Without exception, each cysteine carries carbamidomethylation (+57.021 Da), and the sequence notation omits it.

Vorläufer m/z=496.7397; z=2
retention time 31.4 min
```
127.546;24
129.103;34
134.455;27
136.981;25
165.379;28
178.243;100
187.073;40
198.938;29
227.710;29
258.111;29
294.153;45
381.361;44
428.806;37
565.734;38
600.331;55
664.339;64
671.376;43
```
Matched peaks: 129.103 y1-H2O, 187.073 b2, 258.111 b3, 294.153 y2, 600.331 y6-CH4SO, 664.339 y6, 671.376 y7-CH4SO
Best hit: ADAAEAAVM(ox)K
Estimated confidence: fairly confident
Monoisotopic mass: 991.4644 Da; Backbone bonds with an ion: 4 of 9; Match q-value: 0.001; Protein: Myosin-2 (myo-2, P12845); Protein positions: 1813-1822; Residues the ladder does not order: A1-D2, E5-V8, M9-K10

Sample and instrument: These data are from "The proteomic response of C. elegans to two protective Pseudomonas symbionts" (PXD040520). The analysed material came from Caenorhabditis elegans. The sample: material: whole body; genotype: wild type; treatment: Pseudomonas lurida MYb11; time: 12 h post L4 (young adult); medium: peptone-free medium plates. Protein digestion was performed with trypsin. Run on Orbitrap Fusion Lumos, fragmented with HCD.